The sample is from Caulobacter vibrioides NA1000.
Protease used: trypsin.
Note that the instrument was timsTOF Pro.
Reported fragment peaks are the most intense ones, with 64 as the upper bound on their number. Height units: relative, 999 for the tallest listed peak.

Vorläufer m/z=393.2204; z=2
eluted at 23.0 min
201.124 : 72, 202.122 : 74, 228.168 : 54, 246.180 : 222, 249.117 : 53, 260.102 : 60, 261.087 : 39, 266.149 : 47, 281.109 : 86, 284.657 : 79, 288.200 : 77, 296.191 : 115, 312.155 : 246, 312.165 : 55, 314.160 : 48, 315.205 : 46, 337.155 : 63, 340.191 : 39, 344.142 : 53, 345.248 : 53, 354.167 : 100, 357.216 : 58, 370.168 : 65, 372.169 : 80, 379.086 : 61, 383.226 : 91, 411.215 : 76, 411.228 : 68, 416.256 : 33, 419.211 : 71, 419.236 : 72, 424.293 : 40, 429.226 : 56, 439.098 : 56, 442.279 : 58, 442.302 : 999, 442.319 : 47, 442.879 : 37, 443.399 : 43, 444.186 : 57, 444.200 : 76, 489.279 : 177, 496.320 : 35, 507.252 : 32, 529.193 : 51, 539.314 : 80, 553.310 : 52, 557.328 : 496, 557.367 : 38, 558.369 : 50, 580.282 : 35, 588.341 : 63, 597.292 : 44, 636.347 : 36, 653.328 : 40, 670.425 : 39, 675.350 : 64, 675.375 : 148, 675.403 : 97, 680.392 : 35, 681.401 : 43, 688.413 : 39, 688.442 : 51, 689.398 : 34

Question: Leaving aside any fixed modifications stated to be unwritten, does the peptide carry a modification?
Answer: Negative.

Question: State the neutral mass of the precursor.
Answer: First m/z − 1.00728, then × 2: 784.426 Da.

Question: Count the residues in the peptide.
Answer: 7 residues long.

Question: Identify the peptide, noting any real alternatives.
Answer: DIDPVVK
How sure: 95%

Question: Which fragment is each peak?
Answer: 201.124 is a2; 228.168 is y2-H2O; 246.180 is y2; 312.155 is internal DPV; 344.142 is b3; 345.248 is y3; 424.293 is y4-H2O; 442.302 is y4; 539.314 is y5-H2O; 557.328 is y5

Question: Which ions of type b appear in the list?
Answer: b3.

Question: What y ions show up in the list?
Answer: y2, y3, y4 and y5.

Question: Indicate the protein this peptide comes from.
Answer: Phosphonates-binding protein (CCNA_00367, A0A0H3C4D8), residues 241 to 247.